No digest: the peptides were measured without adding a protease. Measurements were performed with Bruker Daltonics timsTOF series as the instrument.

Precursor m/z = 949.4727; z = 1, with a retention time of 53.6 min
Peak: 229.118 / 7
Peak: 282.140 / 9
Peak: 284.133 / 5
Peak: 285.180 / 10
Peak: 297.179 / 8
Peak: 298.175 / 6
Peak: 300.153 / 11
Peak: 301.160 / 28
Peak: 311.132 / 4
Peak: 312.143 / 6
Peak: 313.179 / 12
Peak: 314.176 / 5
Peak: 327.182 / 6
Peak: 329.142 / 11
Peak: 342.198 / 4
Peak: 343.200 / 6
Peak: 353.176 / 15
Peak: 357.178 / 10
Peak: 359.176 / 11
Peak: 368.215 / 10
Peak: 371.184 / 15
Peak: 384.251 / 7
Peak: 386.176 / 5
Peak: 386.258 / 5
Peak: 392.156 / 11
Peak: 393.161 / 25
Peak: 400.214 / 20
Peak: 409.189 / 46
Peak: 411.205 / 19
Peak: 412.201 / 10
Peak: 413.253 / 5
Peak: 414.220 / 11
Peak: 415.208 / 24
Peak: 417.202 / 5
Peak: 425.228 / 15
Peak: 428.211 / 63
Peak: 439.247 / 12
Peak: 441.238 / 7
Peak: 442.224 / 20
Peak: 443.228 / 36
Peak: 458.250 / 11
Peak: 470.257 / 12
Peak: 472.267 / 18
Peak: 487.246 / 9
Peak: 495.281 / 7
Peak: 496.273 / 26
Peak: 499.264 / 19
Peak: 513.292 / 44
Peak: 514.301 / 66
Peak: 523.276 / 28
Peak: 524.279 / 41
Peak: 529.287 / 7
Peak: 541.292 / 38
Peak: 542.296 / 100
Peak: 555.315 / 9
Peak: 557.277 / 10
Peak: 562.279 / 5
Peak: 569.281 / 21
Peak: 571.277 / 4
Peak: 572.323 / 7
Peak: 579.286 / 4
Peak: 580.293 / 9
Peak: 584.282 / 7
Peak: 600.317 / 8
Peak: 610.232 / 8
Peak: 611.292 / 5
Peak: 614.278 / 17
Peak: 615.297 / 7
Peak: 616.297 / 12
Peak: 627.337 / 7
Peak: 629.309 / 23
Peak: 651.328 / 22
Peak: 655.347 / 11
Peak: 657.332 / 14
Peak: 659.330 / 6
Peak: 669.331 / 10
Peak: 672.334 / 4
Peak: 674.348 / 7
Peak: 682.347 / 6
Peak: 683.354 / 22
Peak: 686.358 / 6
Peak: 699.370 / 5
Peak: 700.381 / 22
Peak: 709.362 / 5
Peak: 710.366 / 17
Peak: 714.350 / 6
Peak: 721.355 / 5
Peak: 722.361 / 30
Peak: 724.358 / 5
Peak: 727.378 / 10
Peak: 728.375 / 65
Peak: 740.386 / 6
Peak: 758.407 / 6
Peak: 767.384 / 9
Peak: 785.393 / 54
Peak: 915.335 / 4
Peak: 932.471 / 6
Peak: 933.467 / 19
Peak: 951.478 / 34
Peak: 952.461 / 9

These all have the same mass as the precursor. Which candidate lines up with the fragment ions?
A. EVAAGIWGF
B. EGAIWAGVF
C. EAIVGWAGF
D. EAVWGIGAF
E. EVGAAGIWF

EVAAGIWGF, candidate A. Ion matches (b and y): 9 for A, 3 for B, 4 for C, 1 for D and 4 for E.

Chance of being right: 99%
Labelled peaks: {"409.189": "y3", "579.286": "y5", "721.355": "y7", "229.118": "b2", "300.153": "b3", "371.184": "b4", "428.211": "b5", "541.292": "b6", "727.378": "b7", "353.176": "b4-H2O", "523.276": "b6-H2O", "709.362": "b7-H2O", "343.200": "a4", "400.214": "a5", "513.292": "a6", "699.370": "a7", "932.471": "precursor-NH3"}